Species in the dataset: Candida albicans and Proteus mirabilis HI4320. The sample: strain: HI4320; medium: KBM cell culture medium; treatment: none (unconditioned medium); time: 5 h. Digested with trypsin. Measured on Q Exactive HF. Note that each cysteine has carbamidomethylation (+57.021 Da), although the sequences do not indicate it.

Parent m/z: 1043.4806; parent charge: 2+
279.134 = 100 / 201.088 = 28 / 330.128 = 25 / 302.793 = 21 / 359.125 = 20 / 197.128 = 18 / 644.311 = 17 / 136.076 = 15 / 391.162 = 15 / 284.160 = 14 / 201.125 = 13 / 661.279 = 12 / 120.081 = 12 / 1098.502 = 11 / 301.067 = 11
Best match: AEEISMIFQDPMTSLNPY (confidence 60%); anything else (confidence 40%)
Neutral mass: 2084.947 Da
Ions assigned:
| m/z | ion |
|---|---|
| 279.134 | y2 |
| 201.088 | b2 |
| 330.128 | b3 |
| 661.279 | b6 |
| 201.125 | internal IS |
| 391.162 | internal FQD |
| 644.311 | internal PMTSLN |
| 120.081 | imm F |
| 136.076 | imm Y |